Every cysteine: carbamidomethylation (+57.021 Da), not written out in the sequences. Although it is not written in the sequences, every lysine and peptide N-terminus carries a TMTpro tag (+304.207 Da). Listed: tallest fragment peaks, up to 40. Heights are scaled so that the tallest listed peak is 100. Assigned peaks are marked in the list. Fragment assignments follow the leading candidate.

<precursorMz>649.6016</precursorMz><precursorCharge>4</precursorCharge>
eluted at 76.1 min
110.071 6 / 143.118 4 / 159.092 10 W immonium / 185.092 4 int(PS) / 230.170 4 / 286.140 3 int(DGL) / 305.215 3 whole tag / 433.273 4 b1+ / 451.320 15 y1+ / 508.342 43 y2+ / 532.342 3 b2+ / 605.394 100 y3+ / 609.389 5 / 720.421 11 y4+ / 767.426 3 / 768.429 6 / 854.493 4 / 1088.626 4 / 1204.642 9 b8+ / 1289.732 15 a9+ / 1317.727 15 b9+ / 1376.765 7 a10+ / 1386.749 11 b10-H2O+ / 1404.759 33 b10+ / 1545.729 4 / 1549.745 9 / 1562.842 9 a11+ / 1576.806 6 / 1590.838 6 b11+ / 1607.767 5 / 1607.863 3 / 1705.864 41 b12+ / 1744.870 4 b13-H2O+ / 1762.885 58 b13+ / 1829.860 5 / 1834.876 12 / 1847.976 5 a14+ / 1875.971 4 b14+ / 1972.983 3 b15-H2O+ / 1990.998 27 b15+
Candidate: QVMNRPSSISWDGLDPGK [99%]
PTMs: only the fixed ones
Chemical formula: C101[13C]14H185N27[15N]4O34S
Error: +0.0 ppm
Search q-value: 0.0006
Source protein: Phosphatidylethanolamine-binding protein 1 (Pebp1, P31044)
Location: 45-62
Species: Rattus norvegicus
Precursor neutral mass: 2594.377 Da
Residues whose order the peaks leave open: M3-S8

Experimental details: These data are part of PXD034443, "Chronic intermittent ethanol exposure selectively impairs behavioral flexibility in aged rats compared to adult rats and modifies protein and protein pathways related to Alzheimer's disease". Organism: Rattus norvegicus. The sample: material: hippocampus; time: young adult (8 weeks old at start); tmt mix: ethanol gavage and water gavage rats; fraction: 6. The proteins had been digested by trypsin. MS instrument: Q Exactive HF.